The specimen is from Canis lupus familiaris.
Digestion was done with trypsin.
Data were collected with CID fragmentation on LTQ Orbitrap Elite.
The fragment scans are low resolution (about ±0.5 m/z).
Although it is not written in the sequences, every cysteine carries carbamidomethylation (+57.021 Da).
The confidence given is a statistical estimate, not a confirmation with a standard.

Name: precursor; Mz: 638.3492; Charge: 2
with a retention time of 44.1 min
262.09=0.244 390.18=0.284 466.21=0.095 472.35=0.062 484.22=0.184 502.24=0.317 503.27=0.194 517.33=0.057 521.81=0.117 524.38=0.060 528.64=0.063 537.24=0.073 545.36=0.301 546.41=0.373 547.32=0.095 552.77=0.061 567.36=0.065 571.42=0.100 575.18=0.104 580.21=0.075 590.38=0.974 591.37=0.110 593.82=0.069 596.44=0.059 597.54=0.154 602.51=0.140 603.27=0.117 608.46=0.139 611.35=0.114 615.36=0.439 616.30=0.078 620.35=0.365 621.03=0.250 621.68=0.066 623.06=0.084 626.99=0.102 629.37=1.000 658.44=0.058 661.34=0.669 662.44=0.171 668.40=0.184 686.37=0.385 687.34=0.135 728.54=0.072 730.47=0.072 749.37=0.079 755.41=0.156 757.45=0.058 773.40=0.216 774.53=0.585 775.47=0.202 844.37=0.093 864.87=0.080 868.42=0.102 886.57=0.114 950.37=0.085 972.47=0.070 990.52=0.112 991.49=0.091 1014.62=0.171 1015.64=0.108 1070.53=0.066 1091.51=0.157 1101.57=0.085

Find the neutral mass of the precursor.
1274.684 Da, calculated as (m/z − 1.00728) × 2.

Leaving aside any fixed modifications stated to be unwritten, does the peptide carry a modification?
No modification to report.

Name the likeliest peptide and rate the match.
ALTSEIASLQSR
Probability: 0.99

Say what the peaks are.
262.09 y2 +SR | 390.18 y3 +Q | 503.27 y4 +L | 590.38 y5 +S | 661.34 y6 +A | 774.53 y7 +I | 990.52 y9 +SE | 1091.51 y10 +T | 546.41 y10++ | 502.24 b5 | 615.36 b6 +I | 686.37 b7 +A | 773.40 b8 +S | 886.57 b9 +L | 1014.62 b10 +Q | 1101.57 b11 +S | 757.45 y7-NH3 | 972.47 y9-H2O | 537.24 y10-H2O++ | 593.82 y11-H2O++ | 484.22 b5-H2O | 668.40 b7-H2O | 755.41 b8-H2O | 868.42 b9-H2O | 658.44 a7 | 629.37 p-H2O++ | 591.37 y5 isotope | 616.30 b6 isotope | 662.44 y6 isotope | 687.34 b7 isotope | 775.47 y7 isotope | 1015.64 b10 isotope